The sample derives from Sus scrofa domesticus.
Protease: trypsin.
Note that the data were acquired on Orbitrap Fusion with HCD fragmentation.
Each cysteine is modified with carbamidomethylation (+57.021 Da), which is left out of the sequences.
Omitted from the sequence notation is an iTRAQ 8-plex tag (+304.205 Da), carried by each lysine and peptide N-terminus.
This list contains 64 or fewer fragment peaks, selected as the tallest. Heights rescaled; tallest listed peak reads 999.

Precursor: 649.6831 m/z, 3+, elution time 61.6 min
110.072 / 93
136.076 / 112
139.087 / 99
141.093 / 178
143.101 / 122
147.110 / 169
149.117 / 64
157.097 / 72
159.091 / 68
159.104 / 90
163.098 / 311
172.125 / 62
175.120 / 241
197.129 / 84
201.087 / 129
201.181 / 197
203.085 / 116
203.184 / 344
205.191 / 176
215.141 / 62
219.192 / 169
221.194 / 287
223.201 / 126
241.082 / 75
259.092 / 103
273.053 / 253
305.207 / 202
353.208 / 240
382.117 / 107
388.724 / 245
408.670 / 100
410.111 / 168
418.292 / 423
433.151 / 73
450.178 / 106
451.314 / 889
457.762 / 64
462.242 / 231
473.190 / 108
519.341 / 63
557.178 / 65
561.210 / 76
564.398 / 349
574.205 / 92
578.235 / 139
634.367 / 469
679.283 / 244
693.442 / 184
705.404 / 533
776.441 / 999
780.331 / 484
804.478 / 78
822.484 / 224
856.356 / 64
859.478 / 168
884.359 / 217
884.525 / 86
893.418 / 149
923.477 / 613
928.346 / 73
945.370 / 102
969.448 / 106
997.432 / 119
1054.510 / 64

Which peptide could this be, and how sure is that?
1. ITDAAM(+15.99)MAEELK	confident, 99%

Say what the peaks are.
m/z 776.441: b5
m/z 451.314: y1
m/z 923.477: b6
m/z 705.404: b4
m/z 634.367: b3
m/z 418.292: b1
m/z 564.398: y2
m/z 822.484: y4
m/z 693.442: y3
m/z 859.478: b6-CH4SO
m/z 804.478: y4-H2O
m/z 1054.510: b7
m/z 519.341: b2

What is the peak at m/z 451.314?
Ion y1 is the peak at m/z 451.314: the last residue (K), charge 1+.

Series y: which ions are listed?
y1, y2, y3 and y4.

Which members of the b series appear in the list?
b1, b2, b3, b4, b5, b6 and b7.

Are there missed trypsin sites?
None.